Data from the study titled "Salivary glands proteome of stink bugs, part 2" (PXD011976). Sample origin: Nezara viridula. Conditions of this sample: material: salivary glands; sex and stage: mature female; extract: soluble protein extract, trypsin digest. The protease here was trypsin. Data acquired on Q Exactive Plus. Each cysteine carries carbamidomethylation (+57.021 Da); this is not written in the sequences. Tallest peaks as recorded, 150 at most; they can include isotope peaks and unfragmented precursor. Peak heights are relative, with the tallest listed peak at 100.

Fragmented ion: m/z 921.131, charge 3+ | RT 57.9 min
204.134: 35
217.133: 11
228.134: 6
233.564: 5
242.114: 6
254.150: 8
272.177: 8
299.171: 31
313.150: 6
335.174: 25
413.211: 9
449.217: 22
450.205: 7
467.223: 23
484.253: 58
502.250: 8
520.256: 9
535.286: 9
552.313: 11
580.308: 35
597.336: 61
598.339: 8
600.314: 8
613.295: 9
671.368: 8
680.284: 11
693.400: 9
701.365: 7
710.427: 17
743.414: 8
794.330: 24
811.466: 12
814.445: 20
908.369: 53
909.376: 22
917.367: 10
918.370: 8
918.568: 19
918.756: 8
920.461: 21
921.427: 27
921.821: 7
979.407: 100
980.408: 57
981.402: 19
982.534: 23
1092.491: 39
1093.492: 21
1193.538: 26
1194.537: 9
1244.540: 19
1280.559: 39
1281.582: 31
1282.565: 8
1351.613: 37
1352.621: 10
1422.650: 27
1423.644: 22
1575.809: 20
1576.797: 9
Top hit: ANINAILTGNPFLAASTIANNCANMGK
Conf.: very high, 99%
Alternatives: nothing close
Monoisotopic mass: 2760.3687 Da
Share of listed intensity explained: 72%
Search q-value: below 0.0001
Protein's organism: Nezara viridula
Observed mass: 2760.371 Da
Order taken from the database: A1-I3, G9-N10, P11-L13, G26-K27
Fragment ions: 204.134 is y2 | 228.134 is NI internal | 299.171 is b3 | 335.174 is y3 | 413.211 is b4 | 449.217 is y4 | 467.223 is b5-NH3 | 484.253 is b5 | 520.256 is y5 | 580.308 is b6-NH3 | 597.336 is b6 | 598.339 is b6 isotope | 680.284 is y6 | 693.400 is b7-NH3 | 710.427 is b7 | 794.330 is y7 | 811.466 is b8 | 908.369 is y8 | 909.376 is y8 isotope | 979.407 is y9 | 980.408 is y9 isotope | 982.534 is b10 | 1092.491 is y10 | 1093.492 is y10 isotope | 1193.538 is y11 | 1194.537 is y11 isotope | 1280.559 is y12 | 1351.613 is y13 | 1352.621 is y13 isotope | 1422.650 is y14 | 1423.644 is y14 isotope